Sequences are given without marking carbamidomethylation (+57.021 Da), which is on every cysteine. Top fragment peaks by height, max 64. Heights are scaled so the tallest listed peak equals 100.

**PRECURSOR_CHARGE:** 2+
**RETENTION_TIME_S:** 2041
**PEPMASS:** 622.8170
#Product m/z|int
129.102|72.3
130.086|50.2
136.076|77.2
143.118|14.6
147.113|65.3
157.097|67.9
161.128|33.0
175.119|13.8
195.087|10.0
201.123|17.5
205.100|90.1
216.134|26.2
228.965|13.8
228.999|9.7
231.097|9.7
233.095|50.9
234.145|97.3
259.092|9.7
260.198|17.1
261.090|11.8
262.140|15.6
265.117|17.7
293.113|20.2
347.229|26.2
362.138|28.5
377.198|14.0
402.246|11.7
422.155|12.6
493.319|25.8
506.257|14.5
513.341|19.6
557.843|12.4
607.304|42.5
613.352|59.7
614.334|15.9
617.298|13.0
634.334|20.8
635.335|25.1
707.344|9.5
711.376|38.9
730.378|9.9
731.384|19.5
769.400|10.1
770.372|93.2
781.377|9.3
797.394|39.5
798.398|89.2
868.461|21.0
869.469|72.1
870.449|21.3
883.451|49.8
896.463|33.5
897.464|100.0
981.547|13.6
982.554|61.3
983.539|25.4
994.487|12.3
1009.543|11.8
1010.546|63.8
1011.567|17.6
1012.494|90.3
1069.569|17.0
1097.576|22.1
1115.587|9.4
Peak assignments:
147.113  y1 +K
262.140  y2 +D
195.087  b2 +HG
707.344  b7
129.102  y1-H2O
130.086  y1-NH3
136.076  Y immonium
Rank 1: HGVNLGEYIDK
Confidence: 90%
Monoisotopic mass: 1243.6197 Da
Backbone bonds with an ion: 4 of 10
Residues whose order the peaks leave open: H1-G2, V3-E7, Y8-I9
Another precursor seems to contribute: TMELYTETTR (2+, m/z 622.79): y1 175.119, b2 233.095, b3 362.138, y4 506.257, y5 607.304, y6 770.372, y7 883.451, y8 1012.494

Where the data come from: Proteolysis was carried out with trypsin. The spectra come from Orbitrap Exploris 480, and fragmentation was by HCD.